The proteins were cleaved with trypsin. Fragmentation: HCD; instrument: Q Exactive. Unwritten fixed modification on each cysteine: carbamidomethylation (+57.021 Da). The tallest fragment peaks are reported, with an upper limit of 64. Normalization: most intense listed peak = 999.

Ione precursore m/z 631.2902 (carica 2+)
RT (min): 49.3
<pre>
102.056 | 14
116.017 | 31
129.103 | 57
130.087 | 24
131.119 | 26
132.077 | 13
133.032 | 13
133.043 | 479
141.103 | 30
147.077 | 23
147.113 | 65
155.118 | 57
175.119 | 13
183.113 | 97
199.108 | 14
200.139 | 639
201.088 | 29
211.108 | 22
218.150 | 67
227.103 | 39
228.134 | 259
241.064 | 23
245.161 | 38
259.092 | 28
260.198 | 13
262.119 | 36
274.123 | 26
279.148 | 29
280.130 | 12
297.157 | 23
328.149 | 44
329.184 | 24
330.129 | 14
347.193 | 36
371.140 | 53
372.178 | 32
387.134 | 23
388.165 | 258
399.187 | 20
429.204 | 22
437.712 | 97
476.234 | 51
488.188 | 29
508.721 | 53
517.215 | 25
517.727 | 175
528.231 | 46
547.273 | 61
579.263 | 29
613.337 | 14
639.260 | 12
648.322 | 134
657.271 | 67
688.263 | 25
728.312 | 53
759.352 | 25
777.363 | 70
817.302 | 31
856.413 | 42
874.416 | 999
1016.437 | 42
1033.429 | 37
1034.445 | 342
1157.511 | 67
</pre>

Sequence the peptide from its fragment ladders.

Precursor m/z = 631.2902, charge = 2+, neutral mass = 1260.566 Da.

With water plus a proton (19.018) as the starting point, the y ladder from the C-terminus reads:
y1 147.113: +128.095 = K
y2 218.150: +71.037 = A
y3 347.193: +129.043 = E
y4 476.234: +129.041 = E
y5 547.273: +71.039 = A
y6 648.322: +101.049 = T
y7 777.363: +129.041 = E
y8 874.416: +97.053 = P
y9 1034.445: +160.029 = C(+57.02)
Taking the last y ion from MH+ leaves 227.13 = a gap that could be A + R, or L/I + N, or Q + V

With a proton (1.007) as the starting point, the b ladder from the N-terminus reads:
b2 228.134: +227.127 = a gap that could be A + R, or L/I + N, or Q + V
b3 388.165: +160.031 = C(+57.02)

Reading, N- to C-terminus: <227.127>CPETAEEAK (unresolved stretches are given as masses).

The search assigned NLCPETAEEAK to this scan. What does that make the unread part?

NL weighs 227.127, for the gap of 227.127.
Calculated mass 1260.566 Da; observed 1260.566 Da.

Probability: 0.99
Peak assignments:
874.416: y8
200.139: a2
133.043: imm C(cam)
1034.445: y9
228.134: b2
388.165: b3
517.727: y9 2+
648.322: y6
437.712: y8 2+
777.363: y7
657.271: internal PETAEE
218.150: y2
147.113: y1
547.273: y5
129.103: y1-H2O
371.140: b3-NH3
508.721: y9-H2O 2+
476.234: y4
528.231: internal PETAE
328.149: internal PET
1016.437: y9-H2O
856.413: y8-H2O
227.103: internal PE
347.193: y3
201.088: internal AE
259.092: internal EE
274.123: internal LC
759.352: y7-H2O
130.087: y1-NH3
329.184: y3-H2O
387.134: internal CPE
211.108: b2-NH3
399.187: internal PETA
330.129: internal AEE
102.056: imm E
199.108: internal PE-CO